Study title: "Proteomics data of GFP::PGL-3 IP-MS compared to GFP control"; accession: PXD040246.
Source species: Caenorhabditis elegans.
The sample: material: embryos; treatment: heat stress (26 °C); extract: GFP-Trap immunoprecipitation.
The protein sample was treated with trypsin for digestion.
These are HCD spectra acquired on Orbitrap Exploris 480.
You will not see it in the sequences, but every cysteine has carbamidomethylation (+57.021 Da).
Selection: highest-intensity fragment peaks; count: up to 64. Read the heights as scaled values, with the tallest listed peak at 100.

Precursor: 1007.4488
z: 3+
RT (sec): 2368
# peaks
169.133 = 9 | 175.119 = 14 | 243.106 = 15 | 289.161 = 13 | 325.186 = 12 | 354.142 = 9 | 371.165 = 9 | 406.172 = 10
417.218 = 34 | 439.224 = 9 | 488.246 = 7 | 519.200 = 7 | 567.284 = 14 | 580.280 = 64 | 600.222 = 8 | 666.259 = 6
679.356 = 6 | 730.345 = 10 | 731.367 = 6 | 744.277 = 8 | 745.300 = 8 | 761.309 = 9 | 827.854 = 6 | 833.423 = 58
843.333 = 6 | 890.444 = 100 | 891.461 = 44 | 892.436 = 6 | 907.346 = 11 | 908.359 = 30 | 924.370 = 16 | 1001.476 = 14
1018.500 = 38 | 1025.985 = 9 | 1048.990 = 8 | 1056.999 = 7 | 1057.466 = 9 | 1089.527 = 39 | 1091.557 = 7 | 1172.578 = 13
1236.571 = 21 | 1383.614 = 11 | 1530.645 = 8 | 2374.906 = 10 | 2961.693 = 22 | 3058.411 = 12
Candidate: WGM(+15.99)QNQYPVQNQYMM(+15.99)AQGPGVYQNR
Match confidence: 90%
PTMs: oxidation on M3 and oxidation on M15
Formula: C130H190N38O40S3
Monoisotopic mass: 3019.3164 Da
Mass error: +2.7 ppm
Bonds covered: 13 of 24
Order not shown by the fragments: W1-Q4, N5-Q6, P8-M14, P19-G20
Fragment annotation: y(1) (175.12), int(QN) (243.11), y(2) (289.16), int(PVQ) (325.19), int(QNQ) (371.17), int(NQY) (406.17), y(3) (417.22), int(QYPV) (488.25), b(4) (519.20), int(PVQNQ) (567.28), y(4) (580.28), y(5) (679.36), int(PVQNQY) (730.35), b(6)-NH3 (744.28), b(6) (761.31), y(7) (833.42), y(8) (890.44), b(7)-NH3 (907.35), b(7) (924.37), y(9)-NH3 (1001.48), y(9) (1018.50), y(18)++ (1048.99), y(10) (1089.53), y(11)-CH4SO (1172.58), y(11) (1236.57)